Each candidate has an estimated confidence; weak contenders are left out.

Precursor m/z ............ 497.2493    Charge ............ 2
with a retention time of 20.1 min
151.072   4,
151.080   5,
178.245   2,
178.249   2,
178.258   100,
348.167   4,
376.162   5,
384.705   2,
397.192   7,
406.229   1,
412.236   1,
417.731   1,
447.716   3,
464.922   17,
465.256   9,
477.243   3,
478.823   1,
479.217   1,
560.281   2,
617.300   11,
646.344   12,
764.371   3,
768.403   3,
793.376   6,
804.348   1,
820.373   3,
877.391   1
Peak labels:
| m/z | ion |
|---|---|
| 646.344 | y6+ |
| 793.376 | y7+ |
| 397.192 | y7++ |
| 447.716 | y8++ |
| 617.300 | b6+ |
| 877.391 | y8-NH3+ |
Candidate sequences: {"VTM[+15.9949]PATETK": "99%"}
Mods: oxidation on M3
Elemental formula: C41H72N10O16S
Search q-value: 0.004
Protein: Melanoma-associated antigen D2 (MAGED2, Q9UNF1)
Protein positions: 116-124
Observed mass: 992.484 Da
Probable co-eluting peptide: GGNFGGRSSGP/2 at m/z 496.73, with b4+ 376.162, y6+ 560.281, y8+ 764.371, b9+ 820.373

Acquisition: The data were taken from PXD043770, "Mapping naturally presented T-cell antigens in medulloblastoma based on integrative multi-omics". The sample derives from Homo sapiens. Recorded for this sample: material: brain tumor tissue; clinical group: medulloblastoma; extract: HLA class I immunoprecipitation (W6/32). A protease was not used on the sample before the peptides were measured. Instrument = Orbitrap Fusion Lumos; fragmentation = CID.